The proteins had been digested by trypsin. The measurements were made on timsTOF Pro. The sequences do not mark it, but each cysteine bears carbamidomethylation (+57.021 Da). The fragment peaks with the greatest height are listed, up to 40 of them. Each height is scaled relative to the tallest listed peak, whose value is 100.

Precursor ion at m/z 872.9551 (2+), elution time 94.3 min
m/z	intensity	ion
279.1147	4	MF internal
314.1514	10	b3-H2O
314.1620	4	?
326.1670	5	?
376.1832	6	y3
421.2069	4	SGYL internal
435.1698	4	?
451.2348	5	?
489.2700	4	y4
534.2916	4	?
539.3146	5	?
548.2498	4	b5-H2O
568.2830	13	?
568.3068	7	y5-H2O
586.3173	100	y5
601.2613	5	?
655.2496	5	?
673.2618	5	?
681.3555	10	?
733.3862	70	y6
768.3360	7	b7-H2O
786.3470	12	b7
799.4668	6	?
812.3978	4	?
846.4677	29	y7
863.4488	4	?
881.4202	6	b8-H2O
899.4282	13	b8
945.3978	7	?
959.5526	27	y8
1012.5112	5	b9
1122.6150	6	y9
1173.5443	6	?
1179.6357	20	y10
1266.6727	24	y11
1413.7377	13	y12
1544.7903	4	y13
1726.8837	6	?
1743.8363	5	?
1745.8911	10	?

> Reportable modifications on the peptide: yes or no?
Negative.

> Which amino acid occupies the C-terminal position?
K = lysine.

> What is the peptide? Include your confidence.
- ISMFSGYLLFPIDNK (99%)